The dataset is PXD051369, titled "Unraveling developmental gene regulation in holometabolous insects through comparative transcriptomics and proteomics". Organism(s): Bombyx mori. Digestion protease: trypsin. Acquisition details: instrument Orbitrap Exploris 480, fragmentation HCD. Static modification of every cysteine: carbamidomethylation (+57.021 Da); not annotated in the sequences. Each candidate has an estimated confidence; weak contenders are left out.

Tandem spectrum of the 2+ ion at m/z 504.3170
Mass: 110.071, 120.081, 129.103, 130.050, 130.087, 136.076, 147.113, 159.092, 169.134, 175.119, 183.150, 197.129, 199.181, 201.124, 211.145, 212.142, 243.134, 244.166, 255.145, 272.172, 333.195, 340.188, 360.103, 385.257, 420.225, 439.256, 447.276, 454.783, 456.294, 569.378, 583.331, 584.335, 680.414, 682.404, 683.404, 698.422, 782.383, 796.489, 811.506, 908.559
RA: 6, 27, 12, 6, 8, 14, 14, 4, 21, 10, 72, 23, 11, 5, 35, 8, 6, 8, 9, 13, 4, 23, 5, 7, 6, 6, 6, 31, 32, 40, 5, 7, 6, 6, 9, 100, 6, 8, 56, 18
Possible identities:
1) VPIEIAIPR: 0.99
Modifications: none
Chemical formula: C47H82N12O12
Monoisotopic mass: 1006.6175 Da
Explained intensity: 73%
Bond coverage: 8 of 8
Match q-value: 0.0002
Protein: Serpin-31 (100272195, C0J8I0)
Residues: 239-247
Observed mass: 1006.619 Da
Order taken from the database: none
Identified fragments: 175.119: y1, 272.172: y2, 385.257: y3, 456.294: y4, 569.378: y5, 698.422: y6, 811.506: y7, 908.559: y8, 454.783: y8 2+, 197.129: b2, 439.256: b4, 255.145: y2-NH3, 680.414: y6-H2O, 169.134: a2, 183.150: internal PI-CO, 211.145: internal PI, 243.134: internal IE, 340.188: internal PIE